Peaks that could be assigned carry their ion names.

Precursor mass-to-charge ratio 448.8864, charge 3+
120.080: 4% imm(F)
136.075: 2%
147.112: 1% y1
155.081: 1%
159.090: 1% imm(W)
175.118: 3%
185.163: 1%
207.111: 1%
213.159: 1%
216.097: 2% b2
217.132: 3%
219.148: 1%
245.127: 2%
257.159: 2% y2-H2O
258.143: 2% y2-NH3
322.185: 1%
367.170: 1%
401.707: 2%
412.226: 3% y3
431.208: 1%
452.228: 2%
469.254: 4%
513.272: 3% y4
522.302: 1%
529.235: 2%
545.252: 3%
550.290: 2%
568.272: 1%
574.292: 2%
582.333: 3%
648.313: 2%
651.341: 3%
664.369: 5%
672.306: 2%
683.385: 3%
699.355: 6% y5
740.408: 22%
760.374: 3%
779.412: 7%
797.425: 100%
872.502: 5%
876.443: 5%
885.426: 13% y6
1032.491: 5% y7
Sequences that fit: {"TNPFWWTHQK": "firm, 99%"}
Mods: none; Molecular formula: C65H85N17O15; Calculated monoisotopic mass: 1343.6411 Da; Cleavages seen: 7 of 9; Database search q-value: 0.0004; Protein: MPN domain-containing protein (PPAR00522_LOCUS19706, A0A7S0VFW5); Position in protein: 275-284; Order not shown by the fragments: T1-N2, H8-Q9

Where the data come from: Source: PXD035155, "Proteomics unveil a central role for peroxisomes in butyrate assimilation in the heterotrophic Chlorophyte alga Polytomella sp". Species: Polytomella sp. SAG 198.80. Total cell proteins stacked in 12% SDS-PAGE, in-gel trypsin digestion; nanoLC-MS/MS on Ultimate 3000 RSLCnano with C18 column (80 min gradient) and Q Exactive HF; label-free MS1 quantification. Recorded for this sample: strain: SAG 198.80; material: cells; medium: HAP medium with acetate (1 gC/L); time: exponential growth phase. Enzyme: trypsin. The measurements were made on Q Exactive HF.